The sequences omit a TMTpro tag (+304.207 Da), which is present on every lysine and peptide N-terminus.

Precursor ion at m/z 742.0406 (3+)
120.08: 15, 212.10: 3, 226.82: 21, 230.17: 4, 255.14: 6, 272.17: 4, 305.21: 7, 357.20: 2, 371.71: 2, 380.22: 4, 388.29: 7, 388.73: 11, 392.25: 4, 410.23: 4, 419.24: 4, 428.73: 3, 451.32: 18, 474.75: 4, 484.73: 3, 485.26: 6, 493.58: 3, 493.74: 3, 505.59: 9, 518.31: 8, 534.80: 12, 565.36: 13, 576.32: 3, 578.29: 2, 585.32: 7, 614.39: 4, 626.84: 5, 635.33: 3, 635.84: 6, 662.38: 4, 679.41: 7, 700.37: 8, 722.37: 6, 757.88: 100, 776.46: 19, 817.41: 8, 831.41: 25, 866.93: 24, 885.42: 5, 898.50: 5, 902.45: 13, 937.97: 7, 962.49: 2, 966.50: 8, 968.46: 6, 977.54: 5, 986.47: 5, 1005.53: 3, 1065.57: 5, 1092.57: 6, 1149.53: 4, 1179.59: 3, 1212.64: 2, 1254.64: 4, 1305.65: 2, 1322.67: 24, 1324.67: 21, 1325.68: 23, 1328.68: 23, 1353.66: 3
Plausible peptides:
1. SQDSYTYISM[Oxidation]NYK, 90%
Modified residues: oxidation on M10; Formula: C86[13C]14H152N18[15N]4O32S; Calculated mass: 2223.1015 Da; Share of listed intensity explained: 16%; Protein: Uncharacterized protein (Bd2359, Q6MKM9); Organism: Bdellovibrio bacteriovorus; Neutral mass: 2223.100 Da
Annotation: 305.21 [tag ion], 392.25 [b1], 451.32 [y1], 614.39 [y2], 635.33 [b3], 722.37 [b4], 885.42 [b5], 898.50 [y5-CH4SO], 962.49 [y5], 968.46 [b6-H2O], 986.47 [b6], 1149.53 [b7], 1322.67 [y8-NH3]

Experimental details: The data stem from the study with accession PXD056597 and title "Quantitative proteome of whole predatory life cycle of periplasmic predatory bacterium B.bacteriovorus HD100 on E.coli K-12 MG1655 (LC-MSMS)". This one is from Bdellovibrio bacteriovorus HD100. Experimental condition: strain: HD100 and K-12 MG1655; material: cell pellet; genotype: wild type; medium: Ca/HEPES buffer. Digestion enzyme: trypsin. The measurements were made on Orbitrap Fusion Lumos.